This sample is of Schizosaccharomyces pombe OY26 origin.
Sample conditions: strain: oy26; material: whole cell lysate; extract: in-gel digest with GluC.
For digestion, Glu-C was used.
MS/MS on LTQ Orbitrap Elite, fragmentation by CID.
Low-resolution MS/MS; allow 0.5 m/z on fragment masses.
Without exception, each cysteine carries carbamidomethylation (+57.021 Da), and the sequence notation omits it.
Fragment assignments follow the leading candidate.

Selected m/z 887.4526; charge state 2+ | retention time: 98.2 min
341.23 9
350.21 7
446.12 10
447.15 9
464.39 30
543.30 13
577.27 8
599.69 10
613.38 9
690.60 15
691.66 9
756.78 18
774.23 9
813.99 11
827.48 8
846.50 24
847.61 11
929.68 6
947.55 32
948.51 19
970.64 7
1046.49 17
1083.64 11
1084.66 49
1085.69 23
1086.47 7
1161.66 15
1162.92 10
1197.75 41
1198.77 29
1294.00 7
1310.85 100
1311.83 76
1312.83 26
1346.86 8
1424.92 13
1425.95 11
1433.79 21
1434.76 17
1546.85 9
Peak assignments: 341.23: b3, 350.21: y3, 464.39: y4, 577.27: y5, 599.69: b11^2, 613.38: b6, 690.60: y6, 756.78: b14^2, 774.23: y14^2, 813.99: b15^2, 827.48: b8, 846.50: y7, 847.61: y7 M+1, 929.68: y8-18, 947.55: y8, 948.51: y8 M+1, 1046.49: y9, 1084.66: b10, 1085.69: b10 M+1, 1161.66: y10, 1197.75: b11, 1198.77: b11 M+1, 1294.00: b12-17, 1310.85: b12, 1311.83: b12 M+1, 1346.86: y12, 1424.92: b13, 1425.95: b13 M+1, 1433.79: y13, 1434.76: y13 M+1, 1546.85: y14
Proposed peptide: NIISNADVTRLINSDE, 99%
Modifications: none | Formula: C73H124N22O29 | Calculated mass: 1772.8905 Da | Observed mass: 1772.891 Da | Order not fixed by the main ion series: N1-I2, N5-A6